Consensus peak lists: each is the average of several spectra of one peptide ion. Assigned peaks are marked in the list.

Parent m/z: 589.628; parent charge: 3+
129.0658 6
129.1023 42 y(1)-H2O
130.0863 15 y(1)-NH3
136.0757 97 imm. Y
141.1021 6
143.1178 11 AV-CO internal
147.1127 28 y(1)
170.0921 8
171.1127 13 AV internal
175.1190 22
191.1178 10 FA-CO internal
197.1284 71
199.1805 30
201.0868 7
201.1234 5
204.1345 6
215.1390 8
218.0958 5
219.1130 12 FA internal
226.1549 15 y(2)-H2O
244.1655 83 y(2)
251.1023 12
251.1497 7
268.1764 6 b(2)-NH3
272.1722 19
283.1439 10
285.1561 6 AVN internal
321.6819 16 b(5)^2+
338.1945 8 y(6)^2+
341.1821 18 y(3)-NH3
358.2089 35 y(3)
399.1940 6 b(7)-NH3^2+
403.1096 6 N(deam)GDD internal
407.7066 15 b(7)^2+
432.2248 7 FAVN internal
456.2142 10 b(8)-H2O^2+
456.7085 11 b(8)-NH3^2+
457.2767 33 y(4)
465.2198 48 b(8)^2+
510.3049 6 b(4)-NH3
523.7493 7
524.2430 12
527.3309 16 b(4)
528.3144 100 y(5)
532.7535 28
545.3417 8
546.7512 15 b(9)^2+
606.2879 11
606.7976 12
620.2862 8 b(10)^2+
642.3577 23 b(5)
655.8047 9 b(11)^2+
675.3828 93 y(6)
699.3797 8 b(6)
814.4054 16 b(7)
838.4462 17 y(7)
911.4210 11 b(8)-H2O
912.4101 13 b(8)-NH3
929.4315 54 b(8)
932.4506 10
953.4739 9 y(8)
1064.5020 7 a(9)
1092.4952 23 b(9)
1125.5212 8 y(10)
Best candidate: KRLEN(deam)GDDYFAVNPK [99%]
PTMs: deamidation on N5
Calculated mass: 1765.8635 Da
Explained intensity: 76%
Backbone bonds with an ion: 11 of 14
Protein: Glutathione S-transferase GstA (gstA, P0A9D2)
Location: 35-49
Protein's organism: Escherichia coli
Residues whose order the peaks leave open: K1-E4

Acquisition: In terms of species, the sample is from Escherichia coli. Frag. method: HCD.